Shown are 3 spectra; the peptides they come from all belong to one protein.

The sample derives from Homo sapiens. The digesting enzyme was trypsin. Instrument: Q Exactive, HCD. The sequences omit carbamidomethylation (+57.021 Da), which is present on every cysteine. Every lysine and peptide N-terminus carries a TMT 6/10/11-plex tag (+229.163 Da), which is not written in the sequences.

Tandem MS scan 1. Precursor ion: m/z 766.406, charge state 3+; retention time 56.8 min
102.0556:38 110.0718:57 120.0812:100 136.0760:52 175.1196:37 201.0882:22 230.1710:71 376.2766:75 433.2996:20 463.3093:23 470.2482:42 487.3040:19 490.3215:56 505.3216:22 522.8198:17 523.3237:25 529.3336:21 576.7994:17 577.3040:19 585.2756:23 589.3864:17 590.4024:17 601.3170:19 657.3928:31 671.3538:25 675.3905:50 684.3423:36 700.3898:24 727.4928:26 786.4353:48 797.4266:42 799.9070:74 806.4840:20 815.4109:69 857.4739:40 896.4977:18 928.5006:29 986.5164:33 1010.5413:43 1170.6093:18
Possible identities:
#1 WIQEAETTVNVLVDASHR | 90%
Explained peaks:
| m/z | ion |
|---|---|
| 102.0556 | E immonium |
| 110.0718 | H immonium |
| 175.1196 | y1+ |
| 230.1710 | intact tag |
| 470.2482 | y4+ |
| 529.3336 | b2+ |
| 585.2756 | y5+ |
| 657.3928 | b3+ |
| 684.3423 | y6+ |
| 786.4353 | b4+ |
| 797.4266 | y7+ |
| 857.4739 | b5+ |
| 896.4977 | y8+ |
| 986.5164 | b6+ |
| 1010.5413 | y9+ |
| 1170.6093 | b8-H2O+ |

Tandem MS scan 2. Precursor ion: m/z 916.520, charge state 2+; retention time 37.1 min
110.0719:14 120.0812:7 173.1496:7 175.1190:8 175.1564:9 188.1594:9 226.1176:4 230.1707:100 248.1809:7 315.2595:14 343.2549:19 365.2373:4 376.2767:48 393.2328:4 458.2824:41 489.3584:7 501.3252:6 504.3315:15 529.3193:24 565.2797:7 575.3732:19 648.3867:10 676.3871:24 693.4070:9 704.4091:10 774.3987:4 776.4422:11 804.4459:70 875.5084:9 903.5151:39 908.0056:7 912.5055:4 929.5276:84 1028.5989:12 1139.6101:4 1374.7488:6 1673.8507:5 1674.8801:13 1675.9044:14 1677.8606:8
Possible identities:
#1 IDAFQVPQEAQK | 99%
Explained peaks:
| m/z | ion |
|---|---|
| 120.0812 | F immonium |
| 226.1176 | internal PQ |
| 230.1707 | intact tag |
| 315.2595 | a1+ |
| 343.2549 | b1+ |
| 376.2767 | y1+ |
| 458.2824 | b2+ |
| 501.3252 | a3+ |
| 504.3315 | y2+ |
| 529.3193 | b3+ |
| 575.3732 | y3+ |
| 676.3871 | b4+ |
| 704.4091 | y4+ |
| 804.4459 | b5+ |
| 903.5151 | b6+ |
| 908.0056 | prec-NH3++ |
| 912.5055 | y6-NH3+ |
| 929.5276 | y6+ |
| 1028.5989 | y7+ |
| 1374.7488 | y10+ |

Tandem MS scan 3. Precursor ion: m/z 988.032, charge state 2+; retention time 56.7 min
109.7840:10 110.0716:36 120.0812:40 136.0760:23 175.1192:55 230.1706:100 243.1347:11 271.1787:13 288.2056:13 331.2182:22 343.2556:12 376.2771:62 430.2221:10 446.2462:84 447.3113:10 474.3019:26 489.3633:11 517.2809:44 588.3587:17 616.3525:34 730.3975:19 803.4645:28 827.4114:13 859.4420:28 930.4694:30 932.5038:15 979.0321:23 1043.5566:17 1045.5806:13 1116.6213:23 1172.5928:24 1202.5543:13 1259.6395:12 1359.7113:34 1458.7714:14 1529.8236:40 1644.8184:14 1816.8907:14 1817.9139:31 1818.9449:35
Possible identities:
#1 TDAVNEALESLESVLR | 99%
Explained peaks:
| m/z | ion |
|---|---|
| 175.1192 | y1+ |
| 230.1706 | intact tag |
| 243.1347 | internal LE |
| 271.1787 | y2-NH3+ |
| 288.2056 | y2+ |
| 331.2182 | b1+ |
| 446.2462 | b2+ |
| 474.3019 | y4+ |
| 517.2809 | b3+ |
| 588.3587 | a4+ |
| 616.3525 | b4+ |
| 730.3975 | b5+ |
| 803.4645 | y7+ |
| 859.4420 | b6+ |
| 930.4694 | b7+ |
| 932.5038 | y8+ |
| 979.0321 | prec-H2O++ |
| 1043.5566 | b8+ |
| 1045.5806 | y9+ |
| 1116.6213 | y10+ |
| 1172.5928 | b9+ |
| 1259.6395 | b10+ |
| 1359.7113 | y12+ |
| 1458.7714 | y13+ |
| 1529.8236 | y14+ |
| 1644.8184 | y15+ |

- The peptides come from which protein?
  Utrophin (UTRN, P46939).